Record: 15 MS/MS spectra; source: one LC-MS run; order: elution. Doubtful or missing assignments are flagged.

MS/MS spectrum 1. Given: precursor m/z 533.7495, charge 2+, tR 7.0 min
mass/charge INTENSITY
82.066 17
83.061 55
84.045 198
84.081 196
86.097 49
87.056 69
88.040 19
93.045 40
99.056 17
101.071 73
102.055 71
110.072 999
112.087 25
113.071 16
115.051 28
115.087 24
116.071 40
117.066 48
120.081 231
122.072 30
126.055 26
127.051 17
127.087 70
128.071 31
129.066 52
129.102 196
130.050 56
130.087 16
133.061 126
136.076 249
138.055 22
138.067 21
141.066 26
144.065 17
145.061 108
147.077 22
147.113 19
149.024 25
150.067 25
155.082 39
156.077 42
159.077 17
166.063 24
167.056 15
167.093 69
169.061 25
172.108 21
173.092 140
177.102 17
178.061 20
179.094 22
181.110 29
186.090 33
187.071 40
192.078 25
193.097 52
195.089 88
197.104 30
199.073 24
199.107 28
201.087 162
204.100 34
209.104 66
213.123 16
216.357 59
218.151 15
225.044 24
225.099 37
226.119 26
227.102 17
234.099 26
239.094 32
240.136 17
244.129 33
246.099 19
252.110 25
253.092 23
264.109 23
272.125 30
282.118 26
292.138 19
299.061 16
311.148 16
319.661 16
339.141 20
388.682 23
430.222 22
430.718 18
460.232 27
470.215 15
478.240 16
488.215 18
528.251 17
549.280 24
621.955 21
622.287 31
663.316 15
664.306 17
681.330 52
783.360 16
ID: unknown

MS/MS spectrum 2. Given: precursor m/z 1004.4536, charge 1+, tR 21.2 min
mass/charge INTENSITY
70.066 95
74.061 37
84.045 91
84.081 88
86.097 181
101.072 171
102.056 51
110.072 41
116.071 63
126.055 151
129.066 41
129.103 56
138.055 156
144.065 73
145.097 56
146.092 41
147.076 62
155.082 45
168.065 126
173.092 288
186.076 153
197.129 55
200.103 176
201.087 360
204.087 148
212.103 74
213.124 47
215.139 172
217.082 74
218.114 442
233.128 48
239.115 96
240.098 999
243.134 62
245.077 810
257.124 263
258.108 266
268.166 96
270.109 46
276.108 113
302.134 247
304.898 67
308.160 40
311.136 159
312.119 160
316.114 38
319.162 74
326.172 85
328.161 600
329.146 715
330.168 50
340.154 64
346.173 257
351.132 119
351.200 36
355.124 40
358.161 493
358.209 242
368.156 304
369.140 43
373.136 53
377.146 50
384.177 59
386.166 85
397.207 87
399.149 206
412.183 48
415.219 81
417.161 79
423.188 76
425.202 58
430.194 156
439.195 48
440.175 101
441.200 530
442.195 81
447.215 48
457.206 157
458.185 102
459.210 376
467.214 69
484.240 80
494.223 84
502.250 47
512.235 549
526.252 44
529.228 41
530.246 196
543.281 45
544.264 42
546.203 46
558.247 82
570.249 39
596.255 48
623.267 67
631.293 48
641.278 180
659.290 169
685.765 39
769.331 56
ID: DELTAEQQA (confidence 98%)
Fragment matches: 74.061 [immonium T], 84.045 [immonium E-H2O], 86.097 [immonium L/I], 101.072 [immonium Q], 102.056 [immonium E], 200.103 [y2-H2O], 217.082 [a2], 218.114 [y2], 245.077 [b2], 302.134 [int(TAE)], 311.136 [int(AEQ-H2O)], 328.161 [y3-H2O], 329.146 [int(AEQ)], 330.168 [a3], 346.173 [y3], 358.161 [b3], 368.156 [int(EQQ-H2O)], 386.166 [int(EQQ)], 415.219 [int(ELTA)], 430.194 [int(TAEQ)], 441.200 [b4-H2O], 457.206 [y4-H2O], 458.185 [y4-NH3], 459.210 [b4], 502.250 [a5], 512.235 [b5-H2O], 529.228 [y5-NH3], 530.246 [b5], 631.293 [a6], 641.278 [b6-H2O], 659.290 [b6], 769.331 [b7-H2O]

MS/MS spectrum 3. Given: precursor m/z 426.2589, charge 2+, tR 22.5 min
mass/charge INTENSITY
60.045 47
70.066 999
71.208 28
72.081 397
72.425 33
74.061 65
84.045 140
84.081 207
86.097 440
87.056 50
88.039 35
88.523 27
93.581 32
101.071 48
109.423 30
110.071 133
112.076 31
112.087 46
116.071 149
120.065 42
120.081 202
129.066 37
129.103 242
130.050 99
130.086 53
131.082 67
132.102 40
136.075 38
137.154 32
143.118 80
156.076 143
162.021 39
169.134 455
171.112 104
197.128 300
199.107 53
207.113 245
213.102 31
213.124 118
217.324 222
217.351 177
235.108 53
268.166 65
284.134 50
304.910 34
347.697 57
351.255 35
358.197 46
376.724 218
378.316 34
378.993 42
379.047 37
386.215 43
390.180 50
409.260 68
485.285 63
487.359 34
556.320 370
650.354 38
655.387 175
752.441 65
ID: VPVAVNRP (confidence 95%)
Fragment matches: 70.066 [immonium P], 72.081 [immonium V], 87.056 [immonium N], 112.087 [immonium R-NH3], 116.071 [y1], 143.118 [int(VA-CO)], 169.134 [a2], 171.112 [int(VA)], 197.128 [b2], 268.166 [int(PVA)], 376.724 [y7²⁺], 386.215 [y3], 485.285 [y4], 556.320 [y5], 655.387 [y6], 752.441 [y7]

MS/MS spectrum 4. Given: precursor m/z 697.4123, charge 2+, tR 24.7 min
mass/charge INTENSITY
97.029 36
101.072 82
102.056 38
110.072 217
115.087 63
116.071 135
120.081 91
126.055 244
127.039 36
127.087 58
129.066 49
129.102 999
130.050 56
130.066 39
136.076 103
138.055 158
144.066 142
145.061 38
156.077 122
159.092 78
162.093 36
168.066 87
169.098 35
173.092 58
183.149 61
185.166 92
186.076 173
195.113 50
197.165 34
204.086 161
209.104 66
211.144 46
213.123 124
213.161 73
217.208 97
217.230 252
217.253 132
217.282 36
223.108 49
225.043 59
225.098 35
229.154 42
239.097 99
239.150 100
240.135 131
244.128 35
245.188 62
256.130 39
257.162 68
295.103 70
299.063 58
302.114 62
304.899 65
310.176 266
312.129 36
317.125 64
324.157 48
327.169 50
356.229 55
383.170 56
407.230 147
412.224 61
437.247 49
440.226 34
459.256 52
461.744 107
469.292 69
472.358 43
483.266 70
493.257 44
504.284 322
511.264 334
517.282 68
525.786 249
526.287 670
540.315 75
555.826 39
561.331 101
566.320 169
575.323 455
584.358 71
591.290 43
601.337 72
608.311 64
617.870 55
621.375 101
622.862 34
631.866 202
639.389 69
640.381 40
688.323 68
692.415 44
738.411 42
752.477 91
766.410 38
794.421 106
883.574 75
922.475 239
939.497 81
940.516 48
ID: KSSHAPSVQKVLL (confidence 95%)
Fragment matches: 101.072 [immonium Q], 110.072 [immonium H], 245.188 [y2], 256.130 [int(APS)], 312.129 [int(SSH)], 356.229 [int(VQK)], 383.170 [int(SSHA)], 412.224 [int(PSVQ)], 440.226 [b4], 461.744 [b9²⁺], 469.292 [y9-NH3²⁺], 472.358 [y4], 483.266 [a5], 493.257 [b5-H2O], 511.264 [b5], 517.282 [b10-NH3²⁺], 525.786 [b10²⁺], 540.315 [int(PSVQK)], 566.320 [b11-H2O²⁺], 575.323 [b11²⁺], 591.290 [b6-NH3], 608.311 [b6], 622.862 [b12-H2O²⁺], 631.866 [b12²⁺], 639.389 [int(PSVQKV)], 794.421 [b8], 883.574 [y8], 922.475 [b9]

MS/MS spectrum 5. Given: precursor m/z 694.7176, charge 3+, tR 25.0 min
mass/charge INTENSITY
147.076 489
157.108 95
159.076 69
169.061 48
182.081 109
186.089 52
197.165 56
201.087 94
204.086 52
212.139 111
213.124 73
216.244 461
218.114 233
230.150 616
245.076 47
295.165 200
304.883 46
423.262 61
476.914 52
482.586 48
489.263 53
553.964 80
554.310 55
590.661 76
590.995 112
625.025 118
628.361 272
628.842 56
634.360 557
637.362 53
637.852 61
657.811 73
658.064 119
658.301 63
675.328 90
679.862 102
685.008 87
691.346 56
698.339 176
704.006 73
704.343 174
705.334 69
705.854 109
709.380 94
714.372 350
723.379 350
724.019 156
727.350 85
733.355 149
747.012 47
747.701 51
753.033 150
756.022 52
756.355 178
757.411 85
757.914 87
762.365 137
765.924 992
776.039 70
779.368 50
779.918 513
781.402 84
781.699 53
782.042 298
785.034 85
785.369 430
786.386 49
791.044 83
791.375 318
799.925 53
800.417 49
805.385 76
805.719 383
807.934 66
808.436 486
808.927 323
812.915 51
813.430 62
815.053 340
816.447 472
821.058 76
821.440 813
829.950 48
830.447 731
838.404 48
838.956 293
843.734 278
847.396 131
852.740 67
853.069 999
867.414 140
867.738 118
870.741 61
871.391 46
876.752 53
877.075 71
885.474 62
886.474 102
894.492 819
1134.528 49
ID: RHLYHRNPAGVGSITKIY (confidence 90%)
Fragment matches: 182.081 [y1], 295.165 [y2], 423.262 [y3], 489.263 [b7²⁺], 679.862 [b12²⁺], 714.372 [b13-H2O²⁺], 723.379 [b13²⁺], 779.918 [b14²⁺], 821.440 [b15-H2O²⁺], 830.447 [b15²⁺], 886.474 [y16-NH3²⁺], 894.492 [b16²⁺]

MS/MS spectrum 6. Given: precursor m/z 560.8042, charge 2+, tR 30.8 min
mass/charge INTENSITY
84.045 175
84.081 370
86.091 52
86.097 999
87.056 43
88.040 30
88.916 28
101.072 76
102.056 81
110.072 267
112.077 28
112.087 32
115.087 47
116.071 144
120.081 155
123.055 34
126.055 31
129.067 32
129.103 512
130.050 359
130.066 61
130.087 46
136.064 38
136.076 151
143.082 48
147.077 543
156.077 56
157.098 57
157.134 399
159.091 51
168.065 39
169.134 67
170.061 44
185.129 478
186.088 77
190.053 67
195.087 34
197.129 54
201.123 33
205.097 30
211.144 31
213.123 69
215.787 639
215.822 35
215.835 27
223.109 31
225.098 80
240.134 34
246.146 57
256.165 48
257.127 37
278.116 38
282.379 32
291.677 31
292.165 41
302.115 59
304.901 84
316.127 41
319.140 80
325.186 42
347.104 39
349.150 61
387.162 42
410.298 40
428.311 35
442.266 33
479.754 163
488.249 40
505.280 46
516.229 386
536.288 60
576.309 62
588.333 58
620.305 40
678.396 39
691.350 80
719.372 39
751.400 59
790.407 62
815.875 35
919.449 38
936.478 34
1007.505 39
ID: LAANYKVDVQ (confidence 90%)
Fragment matches: 84.045 [immonium Q-NH3], 84.081 [immonium K-NH3], 86.097 [immonium L/I], 87.056 [immonium N], 88.040 [immonium D], 101.072 [immonium Q], 129.067 [y1-H2O], 130.050 [y1-NH3], 136.076 [immonium Y], 147.077 [y1], 157.134 [a2], 185.129 [b2], 246.146 [y2], 256.165 [b3], 257.127 [int(AAN)], 349.150 [int(ANY)], 442.266 [int(KVDV)], 505.280 [int(NYKV)], 588.333 [y5], 751.400 [y6], 919.449 [y8-NH3], 936.478 [y8], 1007.505 [y9]

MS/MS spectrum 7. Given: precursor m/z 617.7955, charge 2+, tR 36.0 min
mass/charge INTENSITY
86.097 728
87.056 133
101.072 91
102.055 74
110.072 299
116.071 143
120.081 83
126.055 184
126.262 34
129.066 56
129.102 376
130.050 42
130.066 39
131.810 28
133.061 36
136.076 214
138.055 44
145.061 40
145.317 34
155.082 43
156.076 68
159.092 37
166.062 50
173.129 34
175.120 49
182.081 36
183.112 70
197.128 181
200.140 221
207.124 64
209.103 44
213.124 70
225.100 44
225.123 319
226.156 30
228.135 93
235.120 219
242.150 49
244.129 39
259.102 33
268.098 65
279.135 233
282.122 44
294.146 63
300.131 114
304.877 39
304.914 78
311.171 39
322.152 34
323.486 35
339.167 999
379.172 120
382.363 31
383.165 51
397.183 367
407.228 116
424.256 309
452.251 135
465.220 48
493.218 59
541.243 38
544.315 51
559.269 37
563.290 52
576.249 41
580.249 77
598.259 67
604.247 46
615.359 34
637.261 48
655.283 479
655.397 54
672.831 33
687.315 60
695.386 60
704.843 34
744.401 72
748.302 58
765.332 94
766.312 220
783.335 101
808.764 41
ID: (-17.03)-QLNIQGGGSPHSG (confidence 99%)
Fragment matches: 86.097 [immonium L/I], 87.056 [immonium N], 101.072 [immonium Q], 110.072 [immonium H], 145.061 [y2-H2O], 197.128 [a2], 200.140 [int(LN-CO)], 207.124 [int(PH-CO)], 225.100 [int(HS)], 225.123 [b2], 228.135 [int(LN)], 235.120 [int(PH)], 242.150 [int(IQ)], 259.102 [int(GGGS)], 282.122 [y3-H2O], 300.131 [y3], 311.171 [a3], 322.152 [int(SPH)], 339.167 [b3], 379.172 [y4-H2O], 383.165 [y9-H2O²⁺], 397.183 [y4], 424.256 [a4], 452.251 [b4], 541.243 [y6], 580.249 [y7-H2O], 598.259 [y7], 655.283 [y8], 765.332 [y9-H2O], 766.312 [y9-NH3], 783.335 [y9]

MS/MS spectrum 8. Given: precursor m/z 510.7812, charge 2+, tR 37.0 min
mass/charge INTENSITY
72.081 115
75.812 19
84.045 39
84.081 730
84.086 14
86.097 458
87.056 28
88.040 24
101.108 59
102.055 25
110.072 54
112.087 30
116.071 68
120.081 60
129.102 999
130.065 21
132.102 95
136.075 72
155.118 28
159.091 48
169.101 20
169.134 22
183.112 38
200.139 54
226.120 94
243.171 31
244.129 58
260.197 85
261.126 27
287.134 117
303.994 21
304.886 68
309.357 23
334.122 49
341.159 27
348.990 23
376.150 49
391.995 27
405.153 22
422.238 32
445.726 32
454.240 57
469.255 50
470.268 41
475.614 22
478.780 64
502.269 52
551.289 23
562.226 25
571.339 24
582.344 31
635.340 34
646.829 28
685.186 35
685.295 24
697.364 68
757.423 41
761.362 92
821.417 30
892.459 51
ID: KAWM(+15.99)LDKL (confidence 90%)
Fragment matches: 84.081 [immonium K-NH3], 86.097 [immonium L/I], 88.040 [immonium D], 101.108 [a1], 132.102 [y1], 159.091 [immonium W], 183.112 [b2-NH3], 200.139 [b2], 243.171 [y2-NH3], 260.197 [y2], 469.255 [b4-CH4SO], 478.780 [precursor-CH4SO²⁺], 502.269 [precursor-NH3²⁺], 582.344 [b5-CH4SO], 635.340 [y5], 697.364 [b6-CH4SO], 757.423 [y6-CH4SO], 761.362 [b6], 821.417 [y6], 892.459 [y7]

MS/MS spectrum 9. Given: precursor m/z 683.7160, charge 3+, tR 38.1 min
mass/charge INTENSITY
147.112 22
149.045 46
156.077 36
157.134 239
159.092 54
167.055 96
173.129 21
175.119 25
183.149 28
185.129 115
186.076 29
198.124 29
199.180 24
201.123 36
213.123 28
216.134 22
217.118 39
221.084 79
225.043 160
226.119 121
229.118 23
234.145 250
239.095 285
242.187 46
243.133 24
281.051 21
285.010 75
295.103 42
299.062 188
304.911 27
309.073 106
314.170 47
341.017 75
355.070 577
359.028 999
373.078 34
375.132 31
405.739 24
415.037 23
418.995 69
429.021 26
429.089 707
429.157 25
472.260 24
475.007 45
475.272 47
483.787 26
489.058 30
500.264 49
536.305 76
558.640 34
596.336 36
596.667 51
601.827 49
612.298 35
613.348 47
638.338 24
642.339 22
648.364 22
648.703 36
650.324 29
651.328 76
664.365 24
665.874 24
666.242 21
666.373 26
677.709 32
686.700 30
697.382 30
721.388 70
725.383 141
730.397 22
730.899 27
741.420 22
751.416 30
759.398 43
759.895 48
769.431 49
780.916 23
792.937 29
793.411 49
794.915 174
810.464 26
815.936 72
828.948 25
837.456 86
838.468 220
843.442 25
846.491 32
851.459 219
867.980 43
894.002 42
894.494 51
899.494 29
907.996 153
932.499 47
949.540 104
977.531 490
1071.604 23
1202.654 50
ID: no confident match

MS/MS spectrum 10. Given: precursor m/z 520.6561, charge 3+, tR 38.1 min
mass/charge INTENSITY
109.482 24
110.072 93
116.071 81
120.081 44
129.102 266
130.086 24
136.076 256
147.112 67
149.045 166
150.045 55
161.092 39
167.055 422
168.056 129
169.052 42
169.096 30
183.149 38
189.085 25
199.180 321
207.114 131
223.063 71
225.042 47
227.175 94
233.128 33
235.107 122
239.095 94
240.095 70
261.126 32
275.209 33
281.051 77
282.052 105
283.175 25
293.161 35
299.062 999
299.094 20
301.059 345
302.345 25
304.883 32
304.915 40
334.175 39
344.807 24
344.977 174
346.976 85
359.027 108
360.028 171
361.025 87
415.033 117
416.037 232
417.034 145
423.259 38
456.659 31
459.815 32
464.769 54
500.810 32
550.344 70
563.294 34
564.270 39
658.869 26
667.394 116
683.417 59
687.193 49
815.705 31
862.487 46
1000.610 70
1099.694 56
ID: no reliable match

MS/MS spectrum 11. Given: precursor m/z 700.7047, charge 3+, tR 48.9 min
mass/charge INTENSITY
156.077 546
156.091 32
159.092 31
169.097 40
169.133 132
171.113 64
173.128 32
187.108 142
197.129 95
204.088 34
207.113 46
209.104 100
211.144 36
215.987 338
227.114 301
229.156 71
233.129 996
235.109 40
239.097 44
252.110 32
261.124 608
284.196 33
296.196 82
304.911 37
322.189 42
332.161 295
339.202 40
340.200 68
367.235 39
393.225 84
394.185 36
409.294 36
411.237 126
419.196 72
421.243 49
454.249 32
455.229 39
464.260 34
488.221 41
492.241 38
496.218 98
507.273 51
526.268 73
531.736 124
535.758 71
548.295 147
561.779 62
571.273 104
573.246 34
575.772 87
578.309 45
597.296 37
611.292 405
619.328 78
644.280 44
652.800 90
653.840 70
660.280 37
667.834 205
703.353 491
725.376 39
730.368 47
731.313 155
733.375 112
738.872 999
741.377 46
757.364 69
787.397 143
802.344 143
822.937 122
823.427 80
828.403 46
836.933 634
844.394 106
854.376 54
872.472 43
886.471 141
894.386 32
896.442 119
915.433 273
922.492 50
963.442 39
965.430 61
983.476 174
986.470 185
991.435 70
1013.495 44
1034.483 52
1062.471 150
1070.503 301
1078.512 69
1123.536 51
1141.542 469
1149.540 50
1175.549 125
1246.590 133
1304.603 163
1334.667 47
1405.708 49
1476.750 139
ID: AASYNAHAINHAIAAPVVAAAP (confidence 90%)
Fragment matches: 169.097 [y2-H2O], 187.108 [y2], 296.196 [int(PVV)], 322.189 [int(HAI)], 339.202 [int(AAPV)], 367.235 [int(APVV)], 393.225 [int(AHAI)], 394.185 [int(NAHA)], 575.772 [b11²⁺], 611.292 [b12²⁺], 667.834 [b13²⁺], 703.353 [b14²⁺], 738.872 [b15²⁺], 787.397 [b16²⁺], 836.933 [b17²⁺], 886.471 [b18²⁺], 1334.667 [b13], 1405.708 [b14], 1476.750 [b15]

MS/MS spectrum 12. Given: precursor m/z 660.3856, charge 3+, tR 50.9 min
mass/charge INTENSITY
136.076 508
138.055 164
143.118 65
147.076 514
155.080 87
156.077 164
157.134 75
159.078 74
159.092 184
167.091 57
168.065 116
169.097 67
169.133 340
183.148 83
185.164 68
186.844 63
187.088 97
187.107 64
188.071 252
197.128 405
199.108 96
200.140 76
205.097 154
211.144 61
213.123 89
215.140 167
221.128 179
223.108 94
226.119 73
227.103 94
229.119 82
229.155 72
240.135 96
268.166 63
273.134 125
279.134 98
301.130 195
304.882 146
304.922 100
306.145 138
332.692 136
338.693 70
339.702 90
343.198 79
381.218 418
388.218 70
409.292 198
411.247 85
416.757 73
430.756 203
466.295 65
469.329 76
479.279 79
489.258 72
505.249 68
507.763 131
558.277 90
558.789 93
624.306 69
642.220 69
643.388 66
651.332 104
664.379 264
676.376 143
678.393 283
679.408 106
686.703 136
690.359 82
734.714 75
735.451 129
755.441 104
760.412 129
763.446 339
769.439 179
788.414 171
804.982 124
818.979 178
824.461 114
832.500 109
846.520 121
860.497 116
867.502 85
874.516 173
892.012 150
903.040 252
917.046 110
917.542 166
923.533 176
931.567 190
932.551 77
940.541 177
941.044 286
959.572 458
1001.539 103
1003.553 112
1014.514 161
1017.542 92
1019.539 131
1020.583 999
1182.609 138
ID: VPVDRPVPVPVERPVPVQ (confidence 99%)
Fragment matches: 147.076 [y1], 169.133 [a2], 197.128 [b2], 229.119 [y2-NH3], 332.692 [b6²⁺], 339.702 [y6-NH3²⁺], 343.198 [y3], 430.756 [b8²⁺], 664.379 [b6], 678.393 [y6-NH3], 735.451 [a7], 763.446 [b7], 769.439 [b14²⁺], 818.979 [b15²⁺], 824.461 [y7], 832.500 [a8], 860.497 [b8], 867.502 [b16²⁺], 892.012 [y16²⁺], 917.046 [b17²⁺], 917.542 [b17²⁺ M+1], 923.533 [y8], 931.567 [a9], 940.541 [y17²⁺], 941.044 [y17²⁺ M+1], 959.572 [b9], 1003.553 [y9-NH3], 1020.583 [y9]

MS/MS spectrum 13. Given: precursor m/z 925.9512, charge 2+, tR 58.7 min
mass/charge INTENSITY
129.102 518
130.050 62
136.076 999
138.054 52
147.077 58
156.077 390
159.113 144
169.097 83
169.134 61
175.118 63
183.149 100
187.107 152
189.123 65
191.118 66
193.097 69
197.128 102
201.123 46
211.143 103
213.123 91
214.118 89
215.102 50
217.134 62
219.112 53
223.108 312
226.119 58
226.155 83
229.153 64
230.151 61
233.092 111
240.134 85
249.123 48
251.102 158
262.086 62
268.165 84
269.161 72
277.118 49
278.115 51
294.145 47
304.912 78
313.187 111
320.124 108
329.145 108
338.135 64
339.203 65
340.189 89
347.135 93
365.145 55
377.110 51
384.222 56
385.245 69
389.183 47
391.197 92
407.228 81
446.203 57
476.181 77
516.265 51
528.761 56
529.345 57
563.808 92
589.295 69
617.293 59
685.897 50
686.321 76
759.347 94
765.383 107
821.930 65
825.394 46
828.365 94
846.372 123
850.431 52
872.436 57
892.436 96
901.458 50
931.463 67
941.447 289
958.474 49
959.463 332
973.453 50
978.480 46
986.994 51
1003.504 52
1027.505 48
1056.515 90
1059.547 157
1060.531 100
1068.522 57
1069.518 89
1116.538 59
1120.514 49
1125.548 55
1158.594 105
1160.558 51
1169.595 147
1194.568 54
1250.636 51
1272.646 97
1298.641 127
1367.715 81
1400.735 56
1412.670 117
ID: SSYINGHSLPLEGGYSVA (confidence 98%)
Fragment matches: 136.076 [immonium Y], 147.077 [a2], 189.123 [y2], 278.115 [int(GGY)], 320.124 [b3-H2O], 338.135 [b3], 340.189 [int(PLE)], 365.145 [int(GGYS)], 391.197 [int(YIN)], 528.761 [b10²⁺], 617.293 [int(PLEGGY)], 759.347 [b7], 828.365 [b8-H2O], 846.372 [b8], 872.436 [b17-H2O²⁺], 892.436 [y9], 931.463 [a9], 941.447 [b9-H2O], 959.463 [b9], 1056.515 [b10], 1169.595 [b11], 1298.641 [b12], 1412.670 [b14]

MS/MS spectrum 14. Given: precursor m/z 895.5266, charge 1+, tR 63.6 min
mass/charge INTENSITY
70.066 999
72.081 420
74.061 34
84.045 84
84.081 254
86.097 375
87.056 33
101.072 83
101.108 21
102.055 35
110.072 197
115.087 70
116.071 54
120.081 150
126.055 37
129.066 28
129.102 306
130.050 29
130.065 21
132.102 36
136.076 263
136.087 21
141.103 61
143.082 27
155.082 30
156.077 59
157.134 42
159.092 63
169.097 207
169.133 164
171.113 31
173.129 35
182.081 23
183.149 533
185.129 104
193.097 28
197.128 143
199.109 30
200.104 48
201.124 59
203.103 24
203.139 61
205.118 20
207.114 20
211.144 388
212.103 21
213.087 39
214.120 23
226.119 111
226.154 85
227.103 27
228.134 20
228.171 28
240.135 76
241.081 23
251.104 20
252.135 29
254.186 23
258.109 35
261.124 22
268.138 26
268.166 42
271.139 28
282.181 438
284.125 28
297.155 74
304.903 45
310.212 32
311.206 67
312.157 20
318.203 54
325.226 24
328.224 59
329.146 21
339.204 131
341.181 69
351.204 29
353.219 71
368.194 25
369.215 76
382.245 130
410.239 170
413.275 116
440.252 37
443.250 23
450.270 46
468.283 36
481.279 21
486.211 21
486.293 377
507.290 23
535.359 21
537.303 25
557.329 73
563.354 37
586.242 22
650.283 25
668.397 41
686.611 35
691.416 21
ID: GAPIAPALSV (confidence 90%)
Fragment matches: 70.066 [immonium P], 72.081 [immonium V], 86.097 [immonium L/I], 101.072 [a2], 129.066 [b2], 205.118 [y2], 226.119 [b3], 240.135 [int(APA)], 282.181 [int(API)], 311.206 [a4], 318.203 [y3], 339.204 [b4], 353.219 [int(APIA)], 369.215 [int(PALS)], 382.245 [a5], 410.239 [b5], 450.270 [int(PIAPA)], 468.283 [y5-H2O], 486.293 [y5], 507.290 [b6], 557.329 [y6], 563.354 [int(PIAPAL)], 691.416 [b8]

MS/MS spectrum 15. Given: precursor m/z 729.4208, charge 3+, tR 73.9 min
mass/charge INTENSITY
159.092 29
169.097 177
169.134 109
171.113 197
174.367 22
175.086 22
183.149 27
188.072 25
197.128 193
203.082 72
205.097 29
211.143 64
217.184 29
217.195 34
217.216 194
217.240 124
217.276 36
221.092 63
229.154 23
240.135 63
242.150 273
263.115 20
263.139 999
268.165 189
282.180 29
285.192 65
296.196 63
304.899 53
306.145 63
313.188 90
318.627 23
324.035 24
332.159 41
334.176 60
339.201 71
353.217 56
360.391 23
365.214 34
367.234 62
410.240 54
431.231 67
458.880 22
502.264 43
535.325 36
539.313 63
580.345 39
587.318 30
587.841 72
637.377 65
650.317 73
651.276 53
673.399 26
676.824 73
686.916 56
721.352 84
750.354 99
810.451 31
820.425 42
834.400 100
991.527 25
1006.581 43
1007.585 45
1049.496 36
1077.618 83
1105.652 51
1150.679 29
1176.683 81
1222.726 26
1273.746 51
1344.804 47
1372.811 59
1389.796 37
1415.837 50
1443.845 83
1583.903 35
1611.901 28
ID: VAAAPVAPVARFAPAPVVAPAPF (confidence 99%)
Fragment matches: 171.113 [b2], 240.135 [int(AAP)], 242.150 [b3], 263.139 [y2], 268.165 [int(APV)], 285.192 [a4], 296.196 [int(PVV)], 313.188 [b4], 334.176 [y3], 339.201 [int(AAPV)], 367.234 [int(VAPV)], 410.240 [b5], 431.231 [y4], 502.264 [y5], 535.325 [int(PVAPVA)], 580.345 [b7], 1150.679 [b12], 1389.796 [b15]

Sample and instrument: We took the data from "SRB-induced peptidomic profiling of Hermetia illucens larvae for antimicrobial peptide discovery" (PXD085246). organism=Hermetia illucens. Whole larvae collected 24 h after injection were ground in liquid nitrogen and lysed in 8 M urea with protease inhibitor, sonicated and centrifuged; peptides were collected by ultrafiltration and analysed by EASY-nLC 1200 nanoLC-MS/MS on a Q Exactive HF-X. Sample conditions: material: whole larvae; time: fifth-instar larvae, 24 h after challenge; treatment: untreated control; extract: 8 M urea lysate, ultrafiltration filtrate (peptides). There was no protease digestion in this experiment. Precursors were fragmented using HCD; instrument: Q Exactive HF-X.